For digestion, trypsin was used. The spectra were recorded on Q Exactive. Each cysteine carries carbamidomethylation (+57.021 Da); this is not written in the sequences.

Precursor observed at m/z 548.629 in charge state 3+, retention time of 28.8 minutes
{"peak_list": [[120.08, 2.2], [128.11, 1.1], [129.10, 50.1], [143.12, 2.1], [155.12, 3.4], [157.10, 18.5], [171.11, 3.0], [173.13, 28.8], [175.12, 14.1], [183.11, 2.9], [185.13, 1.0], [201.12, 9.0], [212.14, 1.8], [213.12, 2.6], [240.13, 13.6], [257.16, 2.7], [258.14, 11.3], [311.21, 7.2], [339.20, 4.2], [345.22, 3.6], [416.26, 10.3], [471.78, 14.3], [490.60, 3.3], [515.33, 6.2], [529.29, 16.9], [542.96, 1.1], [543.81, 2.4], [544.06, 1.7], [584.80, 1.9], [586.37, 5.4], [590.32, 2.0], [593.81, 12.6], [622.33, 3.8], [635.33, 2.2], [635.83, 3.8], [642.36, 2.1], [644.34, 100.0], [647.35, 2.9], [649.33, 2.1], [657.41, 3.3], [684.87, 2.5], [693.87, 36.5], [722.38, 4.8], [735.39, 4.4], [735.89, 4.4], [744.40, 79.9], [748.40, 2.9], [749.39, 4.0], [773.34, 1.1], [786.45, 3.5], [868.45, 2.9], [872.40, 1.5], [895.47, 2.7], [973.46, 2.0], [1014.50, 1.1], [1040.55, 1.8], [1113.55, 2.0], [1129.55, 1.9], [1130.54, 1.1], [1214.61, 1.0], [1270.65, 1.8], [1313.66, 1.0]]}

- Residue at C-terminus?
  Arginine, written R.

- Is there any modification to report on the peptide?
  None to report.

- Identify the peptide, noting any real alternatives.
  1. GVTVTEDREAAVAAVR - 0.99

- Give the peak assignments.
  644.34 → y12²⁺
744.40 → y14²⁺
129.10 → a2
693.87 → y13²⁺
173.13 → VT-CO internal
157.10 → b2
529.29 → y10²⁺
471.78 → y9²⁺
175.12 → y1
240.13 → b3-H2O
593.81 → y11²⁺
258.14 → b3
416.26 → y4
201.12 → VT internal
515.33 → y5
586.37 → y6
339.20 → b4-H2O
635.83 → y12-NH3²⁺
345.22 → y3
786.45 → y8
657.41 → y7
171.11 → AV internal
183.11 → VT-H2O internal
257.16 → y2-NH3
684.87 → y13-H2O²⁺
635.33 → y12-H2O²⁺
143.12 → AV-CO internal
1129.55 → b11
584.80 → y11-H2O²⁺
1040.55 → y10-NH3
1270.65 → y12-NH3

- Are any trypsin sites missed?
  Missed after R8; count 1.

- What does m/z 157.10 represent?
  The peak at m/z 157.10 is b2: the first 2 residues (GV), charge 1+.

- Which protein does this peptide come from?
  Phosphoribosylamine--glycine ligase (purD, Q0RBA0), residues 152 to 167.

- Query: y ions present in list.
  y1, y3, y4, y5, y6, y7, y8, y9, y10, y11, y12, y13 and y14.